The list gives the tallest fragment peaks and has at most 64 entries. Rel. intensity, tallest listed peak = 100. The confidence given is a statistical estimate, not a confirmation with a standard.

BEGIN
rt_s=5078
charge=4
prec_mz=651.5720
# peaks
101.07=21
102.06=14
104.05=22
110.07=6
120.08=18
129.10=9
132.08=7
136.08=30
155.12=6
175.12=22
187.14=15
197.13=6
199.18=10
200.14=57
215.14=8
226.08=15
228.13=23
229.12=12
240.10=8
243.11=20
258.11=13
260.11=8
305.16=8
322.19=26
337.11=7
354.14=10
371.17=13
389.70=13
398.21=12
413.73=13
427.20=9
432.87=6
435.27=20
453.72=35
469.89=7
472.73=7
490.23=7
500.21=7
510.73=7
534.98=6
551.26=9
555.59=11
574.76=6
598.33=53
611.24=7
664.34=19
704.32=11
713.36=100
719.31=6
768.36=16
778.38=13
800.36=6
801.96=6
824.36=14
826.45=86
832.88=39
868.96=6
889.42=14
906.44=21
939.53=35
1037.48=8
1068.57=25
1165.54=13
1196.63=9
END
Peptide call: NIAHDINQMQNQQEIIDYLFR
P(correct): 99%
Modified residues: none | Chemical formula: C113H175N33O36S | Calculated mass: 2602.2598 Da | Bonds covered: 16 of 20 | From protein: Uncharacterized protein YbfF (ybfF, O31446) | Position in protein: 13-33 | Observed mass: 2602.259 Da
Ion assignments: 175.12 = y1, 322.19 = y2, 435.27 = y3, 598.33 = y4, 713.36 = y5, 826.45 = y6, 413.73 = y6²⁺, 939.53 = y7, 1068.57 = y8, 1196.63 = y9, 228.13 = b2, 551.26 = b5, 664.34 = b6, 778.38 = b7, 389.70 = b7²⁺, 906.44 = b8, 453.72 = b8²⁺, 1037.48 = b9, 1165.54 = b10, 704.32 = b12²⁺, 768.36 = b13²⁺, 832.88 = b14²⁺, 889.42 = b15²⁺, 305.16 = y2-NH3, 510.73 = b9-NH3²⁺, 574.76 = b10-NH3²⁺, 824.36 = b14-NH3²⁺, 200.14 = a2, 229.12 = DI internal, 240.10 = QE-H2O internal, 243.11 = NQ internal, 258.11 = QE internal, 260.11 = QM internal, 371.17 = QNQ internal, 500.21 = NQQE internal, 101.07 = imm. Q, 102.06 = imm. E, 104.05 = imm. M, 110.07 = imm. H, 120.08 = imm. F, 136.08 = imm. Y

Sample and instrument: Origin (species): Bacillus subtilis subsp. subtilis str. 168. Experimental condition: strain: 168; material: cell debris (insoluble fraction); treatment: in-cell crosslinking with DSSO; fraction: SCX 6. The peptides come from proteins digested with trypsin. Acquired on Q Exactive HF.